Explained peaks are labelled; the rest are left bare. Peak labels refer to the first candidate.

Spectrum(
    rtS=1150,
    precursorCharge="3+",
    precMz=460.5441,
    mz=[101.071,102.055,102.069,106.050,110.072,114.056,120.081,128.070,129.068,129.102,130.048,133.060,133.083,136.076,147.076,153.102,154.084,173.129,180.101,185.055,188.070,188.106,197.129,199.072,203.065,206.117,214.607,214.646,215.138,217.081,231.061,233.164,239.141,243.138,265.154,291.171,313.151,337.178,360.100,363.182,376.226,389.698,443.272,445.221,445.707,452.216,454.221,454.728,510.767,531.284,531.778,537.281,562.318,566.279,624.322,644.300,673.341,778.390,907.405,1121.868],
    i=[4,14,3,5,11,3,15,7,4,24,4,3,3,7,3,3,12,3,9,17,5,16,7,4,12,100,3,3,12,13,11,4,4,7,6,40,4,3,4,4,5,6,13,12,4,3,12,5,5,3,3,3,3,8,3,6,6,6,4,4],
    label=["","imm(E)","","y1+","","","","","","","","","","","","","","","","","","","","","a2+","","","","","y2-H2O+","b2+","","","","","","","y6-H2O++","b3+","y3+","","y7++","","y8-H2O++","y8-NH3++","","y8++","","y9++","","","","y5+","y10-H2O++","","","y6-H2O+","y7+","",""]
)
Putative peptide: DDEIESEAKKES (very strong, 99%)
Formula: C55H90N14O27 | Monoisotopic mass: 1378.6100 Da | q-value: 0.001 | Protein: Nexilin (NEXN, Q0ZGT2) | Residues: 230-241 | Precursor neutral mass: 1378.610 Da | Stretches of unproven order: S6-E7, A8-K9, K10-E11

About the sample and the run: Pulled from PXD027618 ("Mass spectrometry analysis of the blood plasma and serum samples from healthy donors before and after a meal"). The sample was prepared from Homo sapiens. No digest: the peptides were measured without adding a protease. Spectra from Q Exactive HF.